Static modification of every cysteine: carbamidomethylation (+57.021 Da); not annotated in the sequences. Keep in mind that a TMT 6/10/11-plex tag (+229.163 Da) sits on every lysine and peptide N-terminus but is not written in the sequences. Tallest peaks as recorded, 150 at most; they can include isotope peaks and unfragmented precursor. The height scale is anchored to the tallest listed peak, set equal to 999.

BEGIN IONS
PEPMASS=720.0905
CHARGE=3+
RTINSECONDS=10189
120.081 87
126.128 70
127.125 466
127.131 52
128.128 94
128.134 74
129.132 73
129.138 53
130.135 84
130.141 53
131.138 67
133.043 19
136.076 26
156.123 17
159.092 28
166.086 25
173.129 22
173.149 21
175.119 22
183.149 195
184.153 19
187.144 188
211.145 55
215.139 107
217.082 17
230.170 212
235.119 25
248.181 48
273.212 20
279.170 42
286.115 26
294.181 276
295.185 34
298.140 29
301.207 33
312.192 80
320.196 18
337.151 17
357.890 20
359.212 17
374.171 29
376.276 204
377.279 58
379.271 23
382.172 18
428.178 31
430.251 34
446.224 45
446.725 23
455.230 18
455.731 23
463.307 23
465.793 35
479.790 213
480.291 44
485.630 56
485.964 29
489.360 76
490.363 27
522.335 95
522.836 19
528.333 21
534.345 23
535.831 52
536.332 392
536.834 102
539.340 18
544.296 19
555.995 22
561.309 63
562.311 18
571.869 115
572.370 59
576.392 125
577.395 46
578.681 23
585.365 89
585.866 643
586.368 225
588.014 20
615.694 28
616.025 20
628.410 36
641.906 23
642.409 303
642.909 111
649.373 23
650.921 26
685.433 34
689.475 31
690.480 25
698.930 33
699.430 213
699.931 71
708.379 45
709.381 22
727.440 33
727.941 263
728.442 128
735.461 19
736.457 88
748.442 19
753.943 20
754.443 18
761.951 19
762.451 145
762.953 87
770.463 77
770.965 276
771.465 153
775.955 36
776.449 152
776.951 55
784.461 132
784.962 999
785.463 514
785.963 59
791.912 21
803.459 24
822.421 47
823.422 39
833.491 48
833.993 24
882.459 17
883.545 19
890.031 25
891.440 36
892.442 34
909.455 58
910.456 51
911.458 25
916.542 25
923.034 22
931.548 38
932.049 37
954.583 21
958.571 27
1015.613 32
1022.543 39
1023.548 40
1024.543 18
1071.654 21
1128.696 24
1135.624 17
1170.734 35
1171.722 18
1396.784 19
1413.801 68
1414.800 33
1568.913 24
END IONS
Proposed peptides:
  AENGKLVINGNPITIF - 0.99
Chemical formula: C93[13C]8H166N22[15N]2O27
Theoretical neutral mass: 2157.2563 Da
Mass error: -3.1 ppm
Share of listed intensity explained: 68%
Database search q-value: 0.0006
Protein match: Glyceraldehyde-3-phosphate dehydrogenase (GAPDH, P04406)
Species: Homo sapiens
Termini: one end was not made by the enzyme
Order not fixed by the main ion series: G4-K5
Fragment annotation: 166.086 -> y1 +F | 279.170 -> y2 +I | 301.207 -> b1 +A | 430.251 -> b2 +E | 544.296 -> b3 +N | 958.571 -> b5 +GK | 479.790 -> b5++ | 1071.654 -> b6 +L | 536.332 -> b6++ | 1170.734 -> b7 +V | 585.866 -> b7++ | 642.409 -> b8++ +I | 699.430 -> b9++ +N | 727.941 -> b10++ +G | 1568.913 -> b11 +N | 784.962 -> b11++ | 833.491 -> b12++ +P | 890.031 -> b13++ +I | 770.965 -> y12-NH3++ | 775.955 -> b11-H2O++ | 776.449 -> b11-NH3++ | 931.548 -> b14-H2O++ | 273.212 -> a1 | 183.149 -> internal PI-CO | 187.144 -> internal IT-CO | 211.145 -> internal PI | 215.139 -> internal IT | 286.115 -> internal NGN | 294.181 -> internal PIT-H2O | 312.192 -> internal PIT | 120.081 -> imm(F) | 230.170 -> cleaved tag | 126.128 -> tag reporter | 127.125 -> tag reporter | 127.131 -> tag reporter | 128.128 -> tag reporter | 128.134 -> tag reporter | 129.132 -> tag reporter | 129.138 -> tag reporter | 130.135 -> tag reporter | 130.141 -> tag reporter | 131.138 -> tag reporter | 184.153 -> internal PI-CO isotope | 295.185 -> internal PIT-H2O isotope | 480.291 -> b5++ isotope | 536.834 -> b6++ isotope | 586.368 -> b7++ isotope | 642.909 -> b8++ isotope | 699.931 -> b9++ isotope | 728.442 -> b10++ isotope | 771.465 -> y12-NH3++ isotope | 776.951 -> b11-NH3++ isotope | 785.463 -> b11++ isotope | 785.963 -> b11++ 2nd isotope | 833.993 -> b12++ isotope | 932.049 -> b14-H2O++ isotope

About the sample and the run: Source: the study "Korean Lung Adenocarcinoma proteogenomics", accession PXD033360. The biological source of the sample is Homo sapiens. The sample: material: lung tissue; clinical group: never-smoker lung adenocarcinoma without EGFR or ALK alteration; extract: tryptic peptides, high-pH reversed-phase fraction, global proteome; fraction: 14. The peptides result from digestion with trypsin. The peptide ions were fragmented by HCD; the mass spectrometer was Q Exactive.